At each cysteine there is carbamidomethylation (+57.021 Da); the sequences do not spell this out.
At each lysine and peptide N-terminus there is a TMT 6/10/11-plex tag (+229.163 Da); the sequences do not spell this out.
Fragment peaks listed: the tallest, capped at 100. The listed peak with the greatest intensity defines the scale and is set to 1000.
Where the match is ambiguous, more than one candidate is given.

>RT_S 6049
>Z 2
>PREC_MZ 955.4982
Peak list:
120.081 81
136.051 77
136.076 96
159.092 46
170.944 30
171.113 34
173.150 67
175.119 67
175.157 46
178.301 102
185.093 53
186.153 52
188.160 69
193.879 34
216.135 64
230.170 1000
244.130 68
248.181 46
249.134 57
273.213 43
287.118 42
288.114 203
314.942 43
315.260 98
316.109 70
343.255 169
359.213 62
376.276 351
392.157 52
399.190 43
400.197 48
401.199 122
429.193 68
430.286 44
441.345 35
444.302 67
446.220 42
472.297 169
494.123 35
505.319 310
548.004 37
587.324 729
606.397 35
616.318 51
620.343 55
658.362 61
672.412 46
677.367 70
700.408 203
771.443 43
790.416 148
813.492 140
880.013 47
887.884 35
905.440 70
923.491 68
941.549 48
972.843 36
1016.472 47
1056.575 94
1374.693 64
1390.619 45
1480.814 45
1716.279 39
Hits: {"LEDLLQDSM(ox)DEK": "99%"}
Chemical formula: C75[13C]8H138N16[15N]2O30S | Monoisotopic mass: 1908.9756 Da | Explained intensity: 59% | Protein's organism: Mus musculus | Neutral mass: 1908.982 Da | Residues whose order the peaks leave open: S8-M9
Annotation:
* 230.170 = intact tag
* 315.260 = a1
* 343.255 = b1
* 376.276 = y1
* 444.302 = a2
* 472.297 = b2
* 505.319 = y2
* 587.324 = b3
* 620.343 = y3
* 672.412 = a4
* 700.408 = b4
* 790.416 = y5-CH4SO
* 813.492 = b5
* 905.440 = y6-CH4SO
* 923.491 = precursor-CH4SO²⁺
* 941.549 = b6
* 1056.575 = b7
* 1374.693 = y10-CH4SO

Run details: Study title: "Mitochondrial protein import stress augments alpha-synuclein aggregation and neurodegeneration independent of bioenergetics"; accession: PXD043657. Organism: Mus musculus. Sample conditions: material: spinal cord, Triton X-100 insoluble fraction; extract: 0.5% Triton X-100 insoluble fraction. The digestion used trypsin. The mass spectrometer was Orbitrap Fusion Lumos.